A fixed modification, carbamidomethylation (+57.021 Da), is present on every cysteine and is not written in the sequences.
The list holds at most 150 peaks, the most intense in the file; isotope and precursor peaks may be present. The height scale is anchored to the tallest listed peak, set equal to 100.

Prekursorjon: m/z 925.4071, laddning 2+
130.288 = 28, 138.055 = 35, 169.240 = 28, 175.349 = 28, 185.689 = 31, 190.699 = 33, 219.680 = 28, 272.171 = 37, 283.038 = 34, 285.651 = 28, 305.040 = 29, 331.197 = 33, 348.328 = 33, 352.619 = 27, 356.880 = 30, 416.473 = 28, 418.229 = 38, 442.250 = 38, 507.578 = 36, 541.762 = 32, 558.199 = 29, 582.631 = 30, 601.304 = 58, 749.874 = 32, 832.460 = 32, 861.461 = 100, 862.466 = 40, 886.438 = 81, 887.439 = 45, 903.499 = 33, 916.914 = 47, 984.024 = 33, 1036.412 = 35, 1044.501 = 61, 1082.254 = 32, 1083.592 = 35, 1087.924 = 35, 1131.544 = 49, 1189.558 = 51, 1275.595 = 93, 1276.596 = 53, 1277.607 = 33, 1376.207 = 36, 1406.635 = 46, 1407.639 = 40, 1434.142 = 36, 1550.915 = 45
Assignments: 272.171 -> y2 +PR; 601.304 -> y5 +NNT; 886.438 -> y8 +GLD; 1044.501 -> y10 +SA; 1131.544 -> y11 +S; 1275.595 -> y13 +SG; 1406.635 -> y14 +M; 558.199 -> b6-NH3; 887.439 -> y8 iso1; 1276.596 -> y13 iso1; 1277.607 -> y13 iso2; 1407.639 -> y14 iso1
Peptide: GGSNQMSGSSAGLDNNTPR
Confidence: strong
Modified residues: none
Monoisotopic mass: 1848.8021 Da
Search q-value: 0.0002
Protein match: MIA SH3 domain ER export factor 2 (mia2, A0A671XAK7)
Residues: 568-586
Species: Sparus aurata

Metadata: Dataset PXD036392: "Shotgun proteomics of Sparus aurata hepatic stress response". The material is from Sparus aurata. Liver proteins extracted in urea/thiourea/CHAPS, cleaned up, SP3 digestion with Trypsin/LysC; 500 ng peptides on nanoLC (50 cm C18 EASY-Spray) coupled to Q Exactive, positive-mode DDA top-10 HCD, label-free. Conditions of this sample: material: liver; trial: hypoxia; time: 48 h. Cleavage enzyme: trypsin. Data were collected on Q Exactive.